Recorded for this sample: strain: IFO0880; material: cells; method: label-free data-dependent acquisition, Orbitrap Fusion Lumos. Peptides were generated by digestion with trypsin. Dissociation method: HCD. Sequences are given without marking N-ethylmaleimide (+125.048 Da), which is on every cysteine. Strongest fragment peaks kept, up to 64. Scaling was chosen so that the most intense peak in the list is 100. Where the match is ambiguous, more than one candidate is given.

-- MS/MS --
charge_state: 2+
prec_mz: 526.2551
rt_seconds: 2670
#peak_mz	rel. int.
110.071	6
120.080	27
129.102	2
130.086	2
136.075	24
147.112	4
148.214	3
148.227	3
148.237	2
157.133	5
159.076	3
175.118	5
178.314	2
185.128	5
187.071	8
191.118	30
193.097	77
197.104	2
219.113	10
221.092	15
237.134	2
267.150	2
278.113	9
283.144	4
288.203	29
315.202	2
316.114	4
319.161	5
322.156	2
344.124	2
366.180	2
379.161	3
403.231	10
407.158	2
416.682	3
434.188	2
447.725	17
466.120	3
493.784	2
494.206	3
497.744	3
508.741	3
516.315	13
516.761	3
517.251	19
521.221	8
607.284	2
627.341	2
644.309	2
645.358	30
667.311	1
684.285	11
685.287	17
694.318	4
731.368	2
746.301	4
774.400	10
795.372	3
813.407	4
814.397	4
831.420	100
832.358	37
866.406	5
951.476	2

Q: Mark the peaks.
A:
| m/z | ion |
|---|---|
| 175.12 | y1 |
| 288.20 | y2 |
| 403.23 | y3 |
| 516.32 | y4 |
| 645.36 | y5 |
| 774.40 | y6 |
| 831.42 | y7 |
| 497.74 | y8^2 |
| 221.09 | b2 |
| 278.11 | b3 |
| 407.16 | b4 |
| 627.34 | y5-H2O |
| 813.41 | y7-H2O |
| 814.40 | y7-NH3 |
| 746.30 | b7-H2O |
| 193.10 | a2 |
| 379.16 | a4 |
| 517.25 | prec-H2O^2 |
| 159.08 | internal GE-CO |
| 187.07 | internal GE |
| 316.11 | internal GEE |
| 136.08 | Y immonium |

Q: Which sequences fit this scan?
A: GYGEEIDLR
Certainty: confident, 99%
Alternative assignments: -

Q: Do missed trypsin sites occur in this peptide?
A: There are none.